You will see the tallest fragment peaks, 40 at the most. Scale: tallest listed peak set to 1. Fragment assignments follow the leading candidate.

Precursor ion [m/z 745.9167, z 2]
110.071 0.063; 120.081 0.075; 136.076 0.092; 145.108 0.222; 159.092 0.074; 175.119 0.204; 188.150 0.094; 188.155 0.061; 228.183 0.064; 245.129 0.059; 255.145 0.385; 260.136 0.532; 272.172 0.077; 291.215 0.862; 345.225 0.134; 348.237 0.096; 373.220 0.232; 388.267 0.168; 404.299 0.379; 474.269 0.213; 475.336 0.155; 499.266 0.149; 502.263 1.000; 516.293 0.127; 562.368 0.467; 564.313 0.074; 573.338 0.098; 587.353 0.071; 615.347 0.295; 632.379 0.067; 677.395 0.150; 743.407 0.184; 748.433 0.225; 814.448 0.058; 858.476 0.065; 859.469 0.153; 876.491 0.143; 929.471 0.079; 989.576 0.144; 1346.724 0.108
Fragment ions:
291.215,y1+
404.299,y2+
475.336,y3+
562.368,y4+
677.395,y5+
748.433,y6+
876.491,y7+
989.576,y8+
260.136,b1+
373.220,b2+
502.263,b3+
615.347,b4+
743.407,b5+
814.448,b6+
929.471,b7+
858.476,y7-H2O+
859.469,y7-NH3+
345.225,a2+
474.269,a3+
587.353,a4+
145.108,cleaved tag
Peptide candidates: {"(+144.10)-DLELQADSAIK(+144.10)": "almost certain"}
Elemental formula: C59[13C]6H111N15[15N]2O22 | Calculated monoisotopic mass: 1489.8232 Da | Precursor mass error: -2.9 ppm | Matched intensity: 73% | Backbone bonds with an ion: 10 of 10 | Protein: Myosin-11 (Myh11, O08638) | Species: Mus musculus | Order not fixed by the main ion series: none

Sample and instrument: Species of origin: Mus musculus. Sample conditions: material: sperm; itraq mix: Cmtm4 knockout and wild type. Digestion: trypsin. Instrument used: Q Exactive.